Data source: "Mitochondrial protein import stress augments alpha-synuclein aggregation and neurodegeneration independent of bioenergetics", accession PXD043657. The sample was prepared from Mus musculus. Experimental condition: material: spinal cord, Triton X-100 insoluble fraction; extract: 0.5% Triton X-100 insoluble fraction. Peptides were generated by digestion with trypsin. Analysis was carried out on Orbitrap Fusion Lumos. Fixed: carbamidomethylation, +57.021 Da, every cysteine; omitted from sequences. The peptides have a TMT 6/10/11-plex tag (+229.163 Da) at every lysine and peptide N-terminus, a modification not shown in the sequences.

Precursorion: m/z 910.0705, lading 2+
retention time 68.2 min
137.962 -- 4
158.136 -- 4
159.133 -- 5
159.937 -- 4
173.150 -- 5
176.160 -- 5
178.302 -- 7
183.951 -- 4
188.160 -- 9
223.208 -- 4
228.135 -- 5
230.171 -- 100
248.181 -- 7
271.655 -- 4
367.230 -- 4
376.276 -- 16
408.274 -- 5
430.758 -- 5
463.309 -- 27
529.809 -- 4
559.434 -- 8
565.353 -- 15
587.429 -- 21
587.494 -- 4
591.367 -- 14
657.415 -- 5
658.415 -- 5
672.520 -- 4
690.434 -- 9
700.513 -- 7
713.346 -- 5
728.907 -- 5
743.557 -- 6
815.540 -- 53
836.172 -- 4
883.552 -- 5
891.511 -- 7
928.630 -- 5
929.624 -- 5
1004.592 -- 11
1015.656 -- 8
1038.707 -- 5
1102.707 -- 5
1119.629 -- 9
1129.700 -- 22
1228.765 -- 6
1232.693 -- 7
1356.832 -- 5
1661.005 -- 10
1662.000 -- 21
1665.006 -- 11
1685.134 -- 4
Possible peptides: {"KLDLSNVQSK": 0.99}
Formula: C72[13C]12H146N17[15N]3O23; Error: +4.5 ppm; Intensity explained: 65%
Explained peaks: intact tag 230.17; b3 815.54; y2 463.31; b6 1129.70; b1 587.43; y1 376.28; b6++ 565.35; y3 591.37; y7 1004.59; y4 690.43; y8 1119.63; a1 559.43; b5 1015.66; y6 891.51; b2 700.51; b7 1228.77; b4 928.63; b8 1356.83; internal-VQ 228.14; a2 672.52